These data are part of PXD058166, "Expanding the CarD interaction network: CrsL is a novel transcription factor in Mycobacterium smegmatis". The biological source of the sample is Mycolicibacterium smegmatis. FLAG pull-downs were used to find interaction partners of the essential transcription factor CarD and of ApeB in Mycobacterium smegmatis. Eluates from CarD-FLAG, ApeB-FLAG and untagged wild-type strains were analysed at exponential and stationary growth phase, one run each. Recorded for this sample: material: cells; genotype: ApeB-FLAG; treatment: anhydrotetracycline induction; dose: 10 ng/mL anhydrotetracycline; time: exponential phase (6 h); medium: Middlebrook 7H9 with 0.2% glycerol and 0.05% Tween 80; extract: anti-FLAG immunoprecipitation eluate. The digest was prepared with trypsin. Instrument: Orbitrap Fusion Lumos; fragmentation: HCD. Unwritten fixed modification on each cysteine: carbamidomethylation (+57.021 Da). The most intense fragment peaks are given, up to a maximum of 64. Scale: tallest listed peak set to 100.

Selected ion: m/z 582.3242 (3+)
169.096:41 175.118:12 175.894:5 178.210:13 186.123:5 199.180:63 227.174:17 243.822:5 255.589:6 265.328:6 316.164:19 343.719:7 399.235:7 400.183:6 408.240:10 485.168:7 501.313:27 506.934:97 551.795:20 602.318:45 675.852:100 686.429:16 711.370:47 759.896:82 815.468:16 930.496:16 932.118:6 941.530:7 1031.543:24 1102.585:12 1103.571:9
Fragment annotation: 175.118 is y1 +R | 501.313 is y5 | 686.429 is y7 +GK | 343.719 is y7^2 | 408.240 is y8^2 +E | 1031.543 is y10 +TD | 1102.585 is y11 +A | 551.795 is y11^2 | 602.318 is y12^2 +T | 675.852 is y13^2 +F | 711.370 is y14^2 +A | 759.896 is y15^2 +P | 506.934 is y15^3 | 227.174 is b2 +II | 815.468 is b8 | 930.496 is b9 +D | 399.235 is y8-18^2 | 199.180 is a2 | 169.096 is internal-PA | 186.123 is internal-GK | 316.164 is internal-PAF
Putative peptide: IIPAFTATDEGKGVAVR (0.99)
Modifications: none | Chemical formula: C78H129N21O24 | Calculated mass: 1743.9519 Da | Backbone bonds with an ion: 11 of 16 | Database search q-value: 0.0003 | Source protein: Sulfate-binding protein (MSMEG_4533, A0R0W7) | Protein positions: 66-82 | Observed mass: 1743.951 Da